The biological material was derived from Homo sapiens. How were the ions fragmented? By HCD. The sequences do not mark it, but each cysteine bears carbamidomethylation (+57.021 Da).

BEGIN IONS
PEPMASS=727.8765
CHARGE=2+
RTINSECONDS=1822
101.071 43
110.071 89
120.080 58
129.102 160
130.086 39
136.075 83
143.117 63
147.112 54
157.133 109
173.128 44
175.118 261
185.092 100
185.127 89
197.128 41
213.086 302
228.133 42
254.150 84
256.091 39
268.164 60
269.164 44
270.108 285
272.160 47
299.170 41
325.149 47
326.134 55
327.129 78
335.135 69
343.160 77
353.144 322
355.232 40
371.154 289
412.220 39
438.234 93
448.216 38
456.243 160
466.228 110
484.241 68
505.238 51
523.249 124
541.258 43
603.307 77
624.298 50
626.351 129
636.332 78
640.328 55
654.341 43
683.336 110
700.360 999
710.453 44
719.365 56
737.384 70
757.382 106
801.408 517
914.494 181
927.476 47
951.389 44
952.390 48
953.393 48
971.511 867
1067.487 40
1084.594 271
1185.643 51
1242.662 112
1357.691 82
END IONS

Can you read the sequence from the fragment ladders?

For the precursor at m/z 727.8765 in charge state 2+, the neutral mass is 1453.738 Da.

y series, C-terminal end first, starting from the mass of water plus a proton (19.018):
y1 175.118: +156.100 = R
y(n) 603.307: +428.189 = a stretch of undetermined residues
y(n) 700.360: +97.053 = P
y(n) 801.408: +101.048 = T
y(n) 914.494: +113.086 = L/I
y(n) 971.511: +57.017 = G
y(n) 1084.594: +113.083 = L/I
y(n) 1185.643: +101.049 = T
y(n) 1242.662: +57.019 = G
y(n) 1357.691: +115.029 = D
From the last y ion up to MH+: 97.05 = P

Starting from a proton (1.007), the b series reads from the N-terminus:
b2 213.086: +212.079 = a gap that may be D + P (this step gives no order)
b3 270.108: +57.022 = G
b4 371.154: +101.046 = T
b5 484.241: +113.087 = L/I
b6 541.258: +57.017 = G
b7 654.341: +113.083 = L/I

Together the steps give PDGTLGLTP(428.189 Da)R, with each open stretch written as its mass. I and L are not distinguished.

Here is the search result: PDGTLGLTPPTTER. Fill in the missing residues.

PTTE weighs 428.191, for the gap of 428.189.
Total: 1453.741 Da calculated, 1453.738 Da from the precursor.

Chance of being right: 0.99
Fragment ions: y1 at 175.118, y5 at 603.307, y6 at 700.360, y7 at 801.408, y8 at 914.494, y9 at 971.511, y10 at 1084.594, y11 at 1185.643, y12 at 1242.662, y13 at 1357.691, b2 at 213.086, b3 at 270.108, b4 at 371.154, b5 at 484.241, b6 at 541.258, b7 at 654.341, y6-NH3 at 683.336, b4-H2O at 353.144, b5-H2O at 466.228, b6-H2O at 523.249, b7-H2O at 636.332, b8-H2O at 737.384, a2 at 185.092, a4 at 343.160, a5 at 456.243, a7 at 626.351, p-NH3 2+ at 719.365, internal GTL-H2O at 254.150, internal GTL at 272.160